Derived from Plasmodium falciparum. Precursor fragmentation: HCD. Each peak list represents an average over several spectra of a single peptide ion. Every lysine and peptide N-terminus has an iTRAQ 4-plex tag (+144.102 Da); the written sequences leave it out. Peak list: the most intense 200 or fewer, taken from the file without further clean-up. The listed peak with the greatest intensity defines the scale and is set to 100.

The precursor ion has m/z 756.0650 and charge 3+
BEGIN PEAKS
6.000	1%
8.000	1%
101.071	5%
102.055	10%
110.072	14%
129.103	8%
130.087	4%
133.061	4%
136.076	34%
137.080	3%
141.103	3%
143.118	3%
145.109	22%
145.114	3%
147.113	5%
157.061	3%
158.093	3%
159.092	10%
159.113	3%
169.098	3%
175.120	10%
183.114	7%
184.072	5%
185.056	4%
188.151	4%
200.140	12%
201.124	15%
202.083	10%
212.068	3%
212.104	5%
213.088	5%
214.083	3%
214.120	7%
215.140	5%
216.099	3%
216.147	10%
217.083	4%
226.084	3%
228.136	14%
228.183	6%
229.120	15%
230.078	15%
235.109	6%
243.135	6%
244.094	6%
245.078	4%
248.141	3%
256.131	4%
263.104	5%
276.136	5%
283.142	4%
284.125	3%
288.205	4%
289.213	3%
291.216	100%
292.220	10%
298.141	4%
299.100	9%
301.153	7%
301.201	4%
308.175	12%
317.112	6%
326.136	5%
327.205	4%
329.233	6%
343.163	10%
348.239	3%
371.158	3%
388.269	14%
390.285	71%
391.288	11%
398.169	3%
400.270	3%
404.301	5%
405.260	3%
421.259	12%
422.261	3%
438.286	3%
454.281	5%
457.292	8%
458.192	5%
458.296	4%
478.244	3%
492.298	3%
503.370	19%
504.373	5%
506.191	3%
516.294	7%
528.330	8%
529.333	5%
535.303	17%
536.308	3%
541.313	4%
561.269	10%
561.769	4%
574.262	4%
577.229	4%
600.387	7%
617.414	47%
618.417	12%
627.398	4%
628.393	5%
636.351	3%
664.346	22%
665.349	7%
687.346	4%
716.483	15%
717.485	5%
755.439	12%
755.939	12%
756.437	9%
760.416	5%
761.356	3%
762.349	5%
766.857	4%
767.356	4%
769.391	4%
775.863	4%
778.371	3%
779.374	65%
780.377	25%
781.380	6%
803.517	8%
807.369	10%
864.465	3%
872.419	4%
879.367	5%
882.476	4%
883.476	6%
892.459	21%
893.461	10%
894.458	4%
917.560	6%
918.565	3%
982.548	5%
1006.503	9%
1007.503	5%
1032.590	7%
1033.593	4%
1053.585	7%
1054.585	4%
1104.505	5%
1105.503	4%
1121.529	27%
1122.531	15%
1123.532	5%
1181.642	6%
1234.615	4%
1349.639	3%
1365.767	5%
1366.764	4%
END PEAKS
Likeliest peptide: YLNEDLNDLDNSVNIVK (prob. 99%)
PTMs: only the fixed ones
Formula: C93[13C]6H160N24[15N]2O34
Matched intensity: 67%
Order not shown by the fragments: none
Labelled peaks: 102.055 = immonium E | 136.076 = immonium Y | 137.080 = immonium Y isotope | 145.109 = whole tag | 184.072 = int(NS-H2O) | 200.140 = int(LN-CO) | 201.124 = int(DL-CO) | 202.083 = int(NS) | 214.120 = int(VN) | 216.099 = int(NE-CO) | 217.083 = int(ED-CO) | 226.084 = int(NE-H2O) | 228.136 = int(LN) | 229.120 = int(DL) | 230.078 = int(ND) | 244.094 = int(NE) | 245.078 = int(ED) | 283.142 = int(NSV-H2O) | 291.216 = y1 | 292.220 = y1 isotope | 299.100 = int(DNS-H2O) | 301.153 = int(NSV) | 308.175 = b1 | 317.112 = int(DNS) | 327.205 = int(VNI) | 343.163 = int(DLN) | 390.285 = y2 | 391.288 = y2 isotope | 421.259 = b2 | 422.261 = b2 isotope | 458.192 = int(DLND) | 503.370 = y3 | 504.373 = y3 isotope | 535.303 = b3 | 536.308 = b3 isotope | 600.387 = y4-NH3 | 617.414 = y4 | 618.417 = y4 isotope | 636.351 = a4 | 664.346 = b4 | 665.349 = b4 isotope | 716.483 = y5 | 717.485 = y5 isotope | 761.356 = b5-H2O | 762.349 = b5-NH3 | 779.374 = b5 | 780.377 = b5 isotope | 781.380 = b5 2nd isotope | 803.517 = y6 | 864.465 = a6 | 892.459 = b6 | 893.461 = b6 isotope | 894.458 = b6 2nd isotope | 917.560 = y7 | 918.565 = y7 isotope | 1006.503 = b7 | 1007.503 = b7 isotope | 1032.590 = y8 | 1033.593 = y8 isotope | 1104.505 = b8-NH3 | 1105.503 = b8-NH3 isotope | 1121.529 = b8 | 1122.531 = b8 isotope | 1123.532 = b8 2nd isotope | 1234.615 = b9 | 1349.639 = b10